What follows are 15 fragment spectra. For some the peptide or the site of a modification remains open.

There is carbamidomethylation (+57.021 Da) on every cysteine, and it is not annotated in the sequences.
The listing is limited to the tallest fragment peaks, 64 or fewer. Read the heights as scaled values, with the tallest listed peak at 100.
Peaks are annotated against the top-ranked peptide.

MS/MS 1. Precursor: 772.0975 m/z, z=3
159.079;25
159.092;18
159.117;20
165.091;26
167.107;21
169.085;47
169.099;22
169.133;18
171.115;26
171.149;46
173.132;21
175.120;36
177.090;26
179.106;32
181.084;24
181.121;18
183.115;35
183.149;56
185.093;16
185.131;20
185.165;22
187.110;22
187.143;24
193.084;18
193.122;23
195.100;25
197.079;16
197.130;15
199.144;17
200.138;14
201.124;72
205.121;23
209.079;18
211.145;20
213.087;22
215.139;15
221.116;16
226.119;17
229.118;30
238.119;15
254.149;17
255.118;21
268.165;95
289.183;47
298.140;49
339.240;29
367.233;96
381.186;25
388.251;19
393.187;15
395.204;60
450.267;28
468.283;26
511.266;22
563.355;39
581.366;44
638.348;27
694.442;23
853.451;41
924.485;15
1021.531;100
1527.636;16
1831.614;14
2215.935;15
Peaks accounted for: 289.183 y3 | 388.251 y4 | 638.348 y6 | 853.451 y8 | 924.485 y9 | 1021.531 y10 | 511.266 y10(2+) | 199.144 b2 | 200.138 y2-H2O | 201.124 y2-NH3 | 171.149 a2 | 254.149 int VPG | 268.165 int PGL | 367.233 int VPGL | 468.283 int PGLVT | 581.366 int PGLVTI
Assignment: VVPGLVTILVGEDPASQSYVAAK picked at isotope +1
Confidence: fairly confident, 90%
PTMs: none | Measured neutral mass: 2313.271 Da (M+1 peak) | Residues the ladder does not order: P3-D13, S16-Q17, S18-Y19, A21-K23

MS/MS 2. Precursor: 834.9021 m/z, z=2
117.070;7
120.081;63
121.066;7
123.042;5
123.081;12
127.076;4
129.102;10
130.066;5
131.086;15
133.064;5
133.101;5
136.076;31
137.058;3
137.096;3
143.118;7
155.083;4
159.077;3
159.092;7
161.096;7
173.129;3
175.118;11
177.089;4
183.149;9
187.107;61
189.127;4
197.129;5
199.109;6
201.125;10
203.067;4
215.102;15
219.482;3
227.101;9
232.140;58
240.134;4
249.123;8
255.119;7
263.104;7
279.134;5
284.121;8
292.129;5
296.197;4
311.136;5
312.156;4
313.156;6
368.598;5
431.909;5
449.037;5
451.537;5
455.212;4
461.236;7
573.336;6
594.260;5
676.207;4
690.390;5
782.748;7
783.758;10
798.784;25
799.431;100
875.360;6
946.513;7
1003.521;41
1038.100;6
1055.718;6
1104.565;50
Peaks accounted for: 175.118 y1 | 232.140 y2 | 573.336 y5 | 799.431 y7 | 1003.521 y9 | 1104.565 y10 | 215.102 b2 | 284.121 b3-H2O | 187.107 a2 | 159.077 int TG | 199.109 int PE-CO | 203.067 int SD | 227.101 int PE | 249.123 int FT | 263.104 int DF | 120.081 imm. F
Assignment: DVSDFTGFPEILDGR picked at isotope +1
Confidence: confident, 99%
PTMs: none | Measured neutral mass: 1667.790 Da (M+1 peak) | Residues the ladder does not order: D1-V2, S3-F5, G7-F8, P9-E10, I11-D13

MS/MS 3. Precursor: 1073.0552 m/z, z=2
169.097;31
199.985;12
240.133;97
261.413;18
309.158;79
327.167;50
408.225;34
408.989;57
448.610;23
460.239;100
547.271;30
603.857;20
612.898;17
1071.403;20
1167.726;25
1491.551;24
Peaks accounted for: 460.239 y4 | 547.271 y5 | 169.097 b2 | 240.133 b3 | 327.167 b4 | 309.158 b4-H2O | 408.225 b5-H2O
Assignment: PAASVLTSGSTTAINNLSPSEK
Confidence: tentative, 60%
Next best: something unlisted [tentative, 40%]
Measured neutral mass: 2144.096 Da

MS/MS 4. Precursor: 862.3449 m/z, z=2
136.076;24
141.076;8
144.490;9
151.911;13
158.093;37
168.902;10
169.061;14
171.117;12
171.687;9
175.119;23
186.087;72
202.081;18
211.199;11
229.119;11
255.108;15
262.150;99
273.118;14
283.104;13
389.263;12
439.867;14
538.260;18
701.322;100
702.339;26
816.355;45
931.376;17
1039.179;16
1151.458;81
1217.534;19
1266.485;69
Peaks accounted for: 175.119 y1 | 262.150 y2 | 538.260 y4 | 701.322 y5 | 816.355 y6 | 931.376 y7 | 1151.458 y9 | 1266.485 y10 | 186.087 b2 | 169.061 b2-NH3 | 283.104 b3-NH3 | 158.093 a2 | 202.081 int NS | 255.108 int ANS-H2O | 273.118 int ANS | 136.076 imm. Y
Assignment: NANSAN[+0.9840]GYDDYFESR
Confidence: fairly confident, 90%
PTMs: deamidation on N6 | Precursor mass error: -0.3 ppm | Measured neutral mass: 1722.675 Da | Residues the ladder does not order: N1-A2, N3-A5, G7-Y8, F12-E13

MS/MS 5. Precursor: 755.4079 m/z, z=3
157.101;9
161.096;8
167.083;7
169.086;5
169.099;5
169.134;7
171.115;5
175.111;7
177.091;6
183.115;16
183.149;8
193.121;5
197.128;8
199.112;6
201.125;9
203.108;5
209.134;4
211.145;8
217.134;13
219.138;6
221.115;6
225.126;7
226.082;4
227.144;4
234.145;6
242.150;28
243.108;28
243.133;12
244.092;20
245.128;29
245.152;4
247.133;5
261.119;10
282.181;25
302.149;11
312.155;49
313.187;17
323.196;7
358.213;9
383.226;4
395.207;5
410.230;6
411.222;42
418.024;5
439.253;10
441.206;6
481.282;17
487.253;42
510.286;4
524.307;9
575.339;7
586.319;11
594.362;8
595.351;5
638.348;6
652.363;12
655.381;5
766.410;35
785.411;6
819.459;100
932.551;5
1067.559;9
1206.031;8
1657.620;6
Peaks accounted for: 234.145 y2 | 575.339 y5 | 819.459 y7 | 410.230 y7(2+) | 932.551 y8 | 169.099 b2 | 282.181 b3 | 510.286 b5 | 638.348 b7 | 766.410 b8 | 1067.559 b11-H2O | 244.092 int DGA | 358.213 int IPF | 439.253 int PILD | 487.253 int PFIE | 586.319 int PFIEV
Assignment: APILDGAQFATM[+15.9949]VIPFIEVSK picked at isotope +1
Confidence: fairly confident, 90%
PTMs: oxidation on M12 | Measured neutral mass: 2263.202 Da (M+1 peak) | Residues the ladder does not order: A1-P2, L4-D5, G6-A7, F9-V13, P15-F16, I17-V19, S20-K21

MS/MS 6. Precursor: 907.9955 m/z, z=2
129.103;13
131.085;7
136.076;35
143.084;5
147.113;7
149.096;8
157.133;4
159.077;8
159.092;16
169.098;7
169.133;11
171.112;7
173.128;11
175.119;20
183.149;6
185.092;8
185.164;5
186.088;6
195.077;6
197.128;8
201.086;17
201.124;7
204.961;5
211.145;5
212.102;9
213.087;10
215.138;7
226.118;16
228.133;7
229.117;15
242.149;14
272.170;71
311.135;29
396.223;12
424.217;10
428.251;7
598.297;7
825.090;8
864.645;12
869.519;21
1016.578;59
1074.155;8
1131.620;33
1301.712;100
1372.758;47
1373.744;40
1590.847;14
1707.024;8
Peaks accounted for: 175.119 y1 | 272.170 y2 | 869.519 y8 | 1016.578 y9 | 1131.620 y10 | 1301.712 y12 | 1372.758 y13 | 201.086 b2 | 311.135 b4-H2O | 424.217 b5-H2O | 171.112 int GL | 183.149 int IP-CO | 186.088 int GQ | 201.124 int LD-CO | 211.145 int IP | 229.117 int LD | 242.149 int AGL | 428.251 int QSVL
Assignment: EAAGLAGLDFGQSVLIPR picked at isotope +1
Confidence: fairly confident, 90%
PTMs: none | Measured neutral mass: 1813.976 Da (M+1 peak) | Residues the ladder does not order: E1-A2, A3-L5, G7-L8, G11-I16

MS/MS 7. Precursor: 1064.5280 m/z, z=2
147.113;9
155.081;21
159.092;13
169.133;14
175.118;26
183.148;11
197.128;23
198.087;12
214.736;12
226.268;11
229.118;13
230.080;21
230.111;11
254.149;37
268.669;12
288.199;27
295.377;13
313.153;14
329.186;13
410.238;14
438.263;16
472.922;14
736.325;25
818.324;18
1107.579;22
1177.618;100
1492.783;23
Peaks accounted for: 175.118 y1 | 288.199 y2 | 1177.618 y10 | 155.081 b2 | 254.149 b3 | 736.325 b7 | 169.133 int PV-CO | 197.128 int PV | 229.118 int LD
Assignment: GPVYM[+15.9949]ATDVALNSFLDELR picked at isotope +1
Confidence: fairly confident, 90%
PTMs: oxidation on M5 | Measured neutral mass: 2127.041 Da (M+1 peak) | Residues the ladder does not order: G1-P2, Y4-T7, D8-V9, A10-E17

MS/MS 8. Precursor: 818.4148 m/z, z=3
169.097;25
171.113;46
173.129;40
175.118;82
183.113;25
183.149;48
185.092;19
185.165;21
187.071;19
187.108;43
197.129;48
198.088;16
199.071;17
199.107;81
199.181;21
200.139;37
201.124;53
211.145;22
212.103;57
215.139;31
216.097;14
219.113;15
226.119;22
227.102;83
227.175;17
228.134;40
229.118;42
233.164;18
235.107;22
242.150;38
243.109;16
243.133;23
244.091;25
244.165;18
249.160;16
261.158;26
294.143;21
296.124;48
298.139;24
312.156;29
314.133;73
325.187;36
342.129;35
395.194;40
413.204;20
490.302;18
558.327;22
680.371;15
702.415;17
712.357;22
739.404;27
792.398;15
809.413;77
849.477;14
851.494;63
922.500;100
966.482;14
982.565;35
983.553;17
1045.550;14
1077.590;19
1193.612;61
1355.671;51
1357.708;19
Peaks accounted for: 702.415 y6 | 849.477 y7 | 1077.590 y9 | 1355.671 y11 | 171.113 b2
Assignment: VAPESVLADSQYDDLFDQAIKK picked at isotope +1
Confidence: tentative, 60%
Next best: something unlisted [tentative, 40%]
Measured neutral mass: 2452.223 Da (M+1 peak)

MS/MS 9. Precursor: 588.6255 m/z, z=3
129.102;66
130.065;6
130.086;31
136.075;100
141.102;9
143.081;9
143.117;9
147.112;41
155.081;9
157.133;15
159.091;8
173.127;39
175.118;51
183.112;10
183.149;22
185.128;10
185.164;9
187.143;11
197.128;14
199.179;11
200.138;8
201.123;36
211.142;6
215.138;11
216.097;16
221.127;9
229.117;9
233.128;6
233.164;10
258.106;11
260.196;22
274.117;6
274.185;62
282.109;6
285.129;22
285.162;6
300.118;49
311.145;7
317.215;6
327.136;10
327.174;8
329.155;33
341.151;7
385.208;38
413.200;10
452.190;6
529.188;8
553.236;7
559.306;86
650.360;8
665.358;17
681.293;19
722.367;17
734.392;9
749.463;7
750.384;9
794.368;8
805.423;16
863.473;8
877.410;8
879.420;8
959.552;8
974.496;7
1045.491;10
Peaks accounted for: 147.112 y1 | 260.196 y2 | 559.306 y5 | 722.367 y6 | 143.081 b2 | 258.106 b3 | 452.190 b5 | 553.236 b6 | 681.293 b7 | 341.151 b7(2+) | 794.368 b8 | 129.102 y1-H2O | 130.086 y1-NH3 | 877.410 b9-H2O | 282.109 int PSD-H2O | 300.118 int PSD | 413.200 int PSDI | 136.075 imm. Y
Assignment: AADGHTQLTFYPSDIK
Confidence: confident, 99%
PTMs: none | Precursor mass error: +1.2 ppm | Measured neutral mass: 1762.855 Da | Peptide ends: one end was not made by the enzyme | Residues the ladder does not order: G4-H5, T9-F10, P12-D14

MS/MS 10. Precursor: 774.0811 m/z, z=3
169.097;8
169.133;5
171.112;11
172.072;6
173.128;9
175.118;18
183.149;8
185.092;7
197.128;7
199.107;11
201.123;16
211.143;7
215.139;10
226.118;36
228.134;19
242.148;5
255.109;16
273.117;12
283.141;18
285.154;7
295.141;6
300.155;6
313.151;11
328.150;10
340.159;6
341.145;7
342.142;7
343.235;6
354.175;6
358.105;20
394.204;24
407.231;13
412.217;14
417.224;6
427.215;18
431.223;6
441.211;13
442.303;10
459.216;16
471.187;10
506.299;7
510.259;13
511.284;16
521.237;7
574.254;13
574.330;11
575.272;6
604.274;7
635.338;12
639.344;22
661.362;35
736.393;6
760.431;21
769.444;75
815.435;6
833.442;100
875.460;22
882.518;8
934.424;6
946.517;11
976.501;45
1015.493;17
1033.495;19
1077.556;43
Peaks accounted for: 407.231 y3 | 506.299 y4 | 635.338 y5 | 736.393 y6 | 833.442 y7 | 417.224 y7(2+) | 946.517 y8 | 459.216 b6 | 934.424 b11 | 1033.495 b12 | 343.235 y3-CH4SO | 442.303 y4-CH4SO | 769.444 y7-CH4SO | 815.435 y7-H2O | 342.142 b5-H2O | 441.211 b6-H2O | 604.274 b7-H2O | 1015.493 b12-H2O | 431.223 a6 | 226.118 int PAG | 273.117 int SAGG | 285.154 int AGGV | 313.151 int PAGS | 328.150 int PTE | 412.217 int PAGSV | 427.215 int PTEV | 511.284 int PAGSVV | 574.254 int PTEVM[+15.9949]
Assignment: SSAGGVYPAGSVVQLLPTEVM[+15.9949]IK picked at isotope +1
Confidence: fairly confident, 90%
PTMs: oxidation on M21 | Measured neutral mass: 2319.221 Da (M+1 peak) | Residues the ladder does not order: S1-V6, Y7-S11, V13-L15, M21-K23

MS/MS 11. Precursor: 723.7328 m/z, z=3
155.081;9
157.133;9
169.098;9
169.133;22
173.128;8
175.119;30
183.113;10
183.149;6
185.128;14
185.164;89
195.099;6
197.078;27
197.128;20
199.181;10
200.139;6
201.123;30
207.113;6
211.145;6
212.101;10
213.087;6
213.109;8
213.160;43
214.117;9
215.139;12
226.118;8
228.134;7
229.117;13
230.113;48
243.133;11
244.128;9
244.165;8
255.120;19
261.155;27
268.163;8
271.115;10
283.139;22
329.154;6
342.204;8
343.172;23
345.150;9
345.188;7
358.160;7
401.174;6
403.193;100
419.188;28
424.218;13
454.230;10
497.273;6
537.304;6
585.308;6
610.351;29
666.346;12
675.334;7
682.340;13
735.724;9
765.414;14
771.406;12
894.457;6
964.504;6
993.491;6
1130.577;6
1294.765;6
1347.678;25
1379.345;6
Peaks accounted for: 261.155 y2 | 424.218 y3 | 537.304 y4 | 666.346 y5 | 765.414 y6 | 894.457 y7 | 1347.678 y12 | 213.160 b2 | 244.128 y2-NH3 | 185.164 a2 | 226.118 int PGA | 342.204 int LLN[+0.9840] | 358.160 int EVE | 454.230 int PGAEV
Assignment: VLLN[+0.9840]GKPVPGAEVEVELYNK
Confidence: fairly confident, 90%
PTMs: deamidation on N4 | Precursor mass error: +1.7 ppm | Measured neutral mass: 2168.177 Da | Residues the ladder does not order: V1-L2, L3-V8, P9-V13, N19-K20

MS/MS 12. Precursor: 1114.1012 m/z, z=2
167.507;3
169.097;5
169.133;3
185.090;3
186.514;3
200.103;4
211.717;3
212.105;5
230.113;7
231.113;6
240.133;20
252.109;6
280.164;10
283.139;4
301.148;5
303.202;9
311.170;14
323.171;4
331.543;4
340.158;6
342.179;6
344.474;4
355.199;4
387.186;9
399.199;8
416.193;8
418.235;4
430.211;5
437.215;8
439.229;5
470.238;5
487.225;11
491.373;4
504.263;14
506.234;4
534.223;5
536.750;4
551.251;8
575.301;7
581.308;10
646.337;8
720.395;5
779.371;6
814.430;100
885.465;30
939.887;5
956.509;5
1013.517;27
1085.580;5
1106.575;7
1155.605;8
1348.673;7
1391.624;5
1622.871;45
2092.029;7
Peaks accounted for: 504.263 y4 | 575.301 y5 | 646.337 y6 | 814.430 y8 | 885.465 y9 | 956.509 y10 | 1013.517 y11 | 1155.605 y13 | 1622.871 y18 | 387.186 y3-H2O | 169.097 int AP | 200.103 int AAG | 230.113 int SAA | 240.133 int AAP | 301.148 int SAAA | 311.170 int AAAP
Assignment: FGVSAAAPVTVAAAGAAPAAAVEEK picked at isotope +1
Confidence: fairly confident, 90%
PTMs: none | Measured neutral mass: 2226.188 Da (M+1 peak) | Residues the ladder does not order: F1-A7, P8-A12, P18-A19, V22-K25

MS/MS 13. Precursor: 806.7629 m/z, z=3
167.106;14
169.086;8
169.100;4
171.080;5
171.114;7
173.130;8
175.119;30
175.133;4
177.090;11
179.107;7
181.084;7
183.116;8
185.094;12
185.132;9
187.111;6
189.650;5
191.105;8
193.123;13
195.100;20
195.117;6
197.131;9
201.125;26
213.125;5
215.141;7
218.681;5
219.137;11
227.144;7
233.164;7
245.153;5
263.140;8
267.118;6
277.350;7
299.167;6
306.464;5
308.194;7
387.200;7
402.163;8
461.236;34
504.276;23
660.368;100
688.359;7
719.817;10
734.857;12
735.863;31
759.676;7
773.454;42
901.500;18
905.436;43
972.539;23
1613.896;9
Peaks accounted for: 175.119 y1 | 660.368 y6 | 773.454 y7 | 901.500 y8 | 972.539 y9 | 504.276 b5 | 905.436 b9 | 387.200 b4-H2O | 233.164 a2 | 171.114 int LG | 173.130 int VT-CO | 201.125 int VT | 215.141 int TL | 402.163 int TNAD
Assignment: LFGSVTNADIADQLAQLGVTLDR picked at isotope +1
Confidence: fairly confident, 90%
PTMs: none | Measured neutral mass: 2417.267 Da (M+1 peak) | Residues the ladder does not order: L1-V5, T6-D9, I10-L14, G18-D22

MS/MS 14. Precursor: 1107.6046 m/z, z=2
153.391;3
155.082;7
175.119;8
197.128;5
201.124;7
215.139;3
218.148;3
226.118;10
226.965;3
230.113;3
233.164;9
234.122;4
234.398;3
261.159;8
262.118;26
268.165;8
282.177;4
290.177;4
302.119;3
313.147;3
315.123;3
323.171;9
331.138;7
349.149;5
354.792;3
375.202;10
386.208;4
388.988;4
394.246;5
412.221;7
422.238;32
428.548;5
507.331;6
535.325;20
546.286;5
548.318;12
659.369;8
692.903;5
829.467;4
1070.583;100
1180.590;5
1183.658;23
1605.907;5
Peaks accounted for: 218.148 y2 | 546.286 y5 | 659.369 y6 | 1070.583 y10 | 1183.658 y11 | 261.159 b2 | 375.202 b3 | 201.124 y2-NH3 | 233.164 a2 | 155.082 int PG | 226.118 int PQ | 234.122 int FN-CO | 262.118 int FN | 268.165 int PAV | 313.147 int PQS | 323.171 int PGPA | 331.138 int NFS-H2O | 349.149 int NFS | 422.238 int PGPAV | 535.325 int PGPAVL
Assignment: IFNFSPGPAVLPQSVLEQAAK picked at isotope +1
Confidence: fairly confident, 90%
PTMs: none | Measured neutral mass: 2213.195 Da (M+1 peak) | Residues the ladder does not order: I1-F2, F4-V10, P12-V15, E17-A19, A20-K21

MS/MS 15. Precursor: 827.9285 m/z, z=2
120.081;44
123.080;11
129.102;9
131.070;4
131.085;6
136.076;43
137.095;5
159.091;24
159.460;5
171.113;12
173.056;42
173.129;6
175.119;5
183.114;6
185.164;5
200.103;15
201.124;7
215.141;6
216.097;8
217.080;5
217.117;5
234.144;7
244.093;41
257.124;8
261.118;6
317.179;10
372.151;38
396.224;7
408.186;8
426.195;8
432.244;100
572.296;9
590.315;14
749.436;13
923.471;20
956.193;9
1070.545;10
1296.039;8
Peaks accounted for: 234.144 y2 | 432.244 y4 | 590.315 y6 | 923.471 y9 | 1070.545 y10 | 173.056 b2 | 244.093 b3 | 372.151 b4 | 129.102 y1-H2O | 217.117 y2-NH3 | 317.179 y3-H2O | 572.296 y6-H2O | 216.097 a3 | 171.113 int LG | 200.103 int AQ | 257.124 int GAQ | 120.081 imm. F | 136.076 imm. Y
Assignment: DGAQVLFGYLGTPTSK picked at isotope +1
Confidence: confident, 99%
PTMs: none | Measured neutral mass: 1653.842 Da (M+1 peak) | Residues the ladder does not order: D1-G2, V5-L6, G8-L10, G11-T12, P13-T14, S15-K16

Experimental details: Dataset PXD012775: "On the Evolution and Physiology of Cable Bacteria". Material from Candidatus Electronema was analysed. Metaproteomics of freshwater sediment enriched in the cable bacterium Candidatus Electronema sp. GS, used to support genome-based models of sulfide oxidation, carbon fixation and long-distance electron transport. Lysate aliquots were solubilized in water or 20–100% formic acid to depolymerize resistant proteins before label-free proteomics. Digestion: trypsin. Measured on Q Exactive. Fragment m/z values are singly charged equivalents where a charge could be assigned, and as recorded otherwise.